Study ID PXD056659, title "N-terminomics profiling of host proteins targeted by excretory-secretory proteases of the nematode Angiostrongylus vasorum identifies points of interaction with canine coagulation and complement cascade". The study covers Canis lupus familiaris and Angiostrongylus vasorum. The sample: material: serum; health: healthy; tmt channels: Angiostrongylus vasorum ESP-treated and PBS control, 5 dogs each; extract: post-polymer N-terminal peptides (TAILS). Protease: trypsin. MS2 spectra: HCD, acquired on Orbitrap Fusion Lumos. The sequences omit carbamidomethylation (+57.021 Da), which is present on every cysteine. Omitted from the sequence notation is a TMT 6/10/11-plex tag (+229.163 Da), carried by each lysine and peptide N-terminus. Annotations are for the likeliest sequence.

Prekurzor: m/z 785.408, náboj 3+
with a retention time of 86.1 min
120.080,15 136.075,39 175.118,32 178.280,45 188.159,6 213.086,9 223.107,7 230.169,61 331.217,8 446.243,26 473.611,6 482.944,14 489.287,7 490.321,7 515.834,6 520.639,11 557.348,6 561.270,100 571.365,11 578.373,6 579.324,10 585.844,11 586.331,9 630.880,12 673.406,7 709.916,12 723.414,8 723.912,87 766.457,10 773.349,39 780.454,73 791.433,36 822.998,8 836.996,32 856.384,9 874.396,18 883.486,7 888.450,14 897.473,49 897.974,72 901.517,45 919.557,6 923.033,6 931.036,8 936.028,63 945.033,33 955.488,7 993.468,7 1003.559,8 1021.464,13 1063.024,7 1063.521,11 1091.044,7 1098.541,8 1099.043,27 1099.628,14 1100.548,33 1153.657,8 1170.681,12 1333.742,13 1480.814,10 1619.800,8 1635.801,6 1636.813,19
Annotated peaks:
ion	m/z
y1 +R	175.118
y4 +YQI	579.324
y7 +SFK	1170.681
y7^2	585.844
y8 +Y	1333.742
y9 +F	1480.814
y10^2 +T	791.433
y12^2 +PD	897.473
b1 +T	331.217
b2 +D	446.243
b3 +D	561.270
b5 +PD	773.349
b6 +T	874.396
b7 +F	1021.464
b11^2	888.450
y5-NH3	919.557
y7-NH3	1153.657
b6-H2O	856.384
a7	993.468
immonium F	120.080
immonium Y	136.075
tag ion	230.169
y12^2+i	897.974
Best match: TDDPDTFYSFKYQIR
Estimated probability: 99%
Lower-ranked matches: nothing close
Modified residues: only the fixed ones; Molecular formula: C103[13C]8H162N22[15N]2O32; Calculated monoisotopic mass: 2353.1996 Da; Bond coverage: 9 of 14; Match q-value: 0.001; Observed mass: 2353.202 Da; Order not shown by the fragments: P4-D5, S9-K11, Y12-I14